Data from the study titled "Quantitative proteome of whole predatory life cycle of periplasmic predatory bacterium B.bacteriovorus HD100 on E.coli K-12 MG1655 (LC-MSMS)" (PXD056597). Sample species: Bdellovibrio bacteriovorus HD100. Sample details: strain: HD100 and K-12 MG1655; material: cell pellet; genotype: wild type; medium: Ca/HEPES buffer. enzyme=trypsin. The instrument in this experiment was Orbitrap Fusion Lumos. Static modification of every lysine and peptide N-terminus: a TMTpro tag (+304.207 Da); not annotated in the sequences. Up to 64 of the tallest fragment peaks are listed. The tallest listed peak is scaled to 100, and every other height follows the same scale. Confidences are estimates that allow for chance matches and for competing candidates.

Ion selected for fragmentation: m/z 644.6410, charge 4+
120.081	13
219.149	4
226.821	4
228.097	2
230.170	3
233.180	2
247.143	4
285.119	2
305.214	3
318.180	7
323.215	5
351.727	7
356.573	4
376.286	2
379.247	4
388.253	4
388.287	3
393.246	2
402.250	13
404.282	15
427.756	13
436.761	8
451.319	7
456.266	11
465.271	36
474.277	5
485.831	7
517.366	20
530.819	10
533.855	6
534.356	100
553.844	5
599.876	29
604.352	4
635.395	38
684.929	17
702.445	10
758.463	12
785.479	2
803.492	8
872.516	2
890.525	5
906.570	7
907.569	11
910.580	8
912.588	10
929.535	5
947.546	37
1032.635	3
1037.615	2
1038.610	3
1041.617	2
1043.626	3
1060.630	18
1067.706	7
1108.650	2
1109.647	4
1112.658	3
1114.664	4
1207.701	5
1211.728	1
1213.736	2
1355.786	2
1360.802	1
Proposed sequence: VIQGTSGLFVAMPSKK
Estimated confidence: 99%
Calculated monoisotopic mass: 2574.5389 Da | Precursor error: -1.6 ppm | Share of listed intensity explained: 64% | Bond coverage: 13 of 15 | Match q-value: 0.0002 | Protein: Putative septation protein SpoVG (spoVG, Q6MJH6) | Position in protein: 35-50 | Species: Bdellovibrio bacteriovorus | Order taken from the database: Q3-G4, S14-K15
Ions assigned: 120.08 (imm(F)) | 219.15 (int. FV-28) | 247.14 (int. FV) | 305.21 (intact tag) | 318.18 (int. GLF) | 356.57 (y4^3) | 376.29 (a1) | 404.28 (b1) | 451.32 (y1) | 485.83 (y3^2) | 517.37 (b2) | 534.36 (y4^2) | 599.88 (y5^2) | 635.40 (y6^2) | 684.93 (y7^2) | 702.45 (b4) | 758.46 (y8^2) | 785.48 (b5-18) | 803.49 (b5) | 872.52 (b6-18) | 890.53 (b6) | 929.54 (b7-18) | 947.55 (b7) | 1032.64 (a8) | 1060.63 (b8) | 1067.71 (y4) | 1207.70 (b9)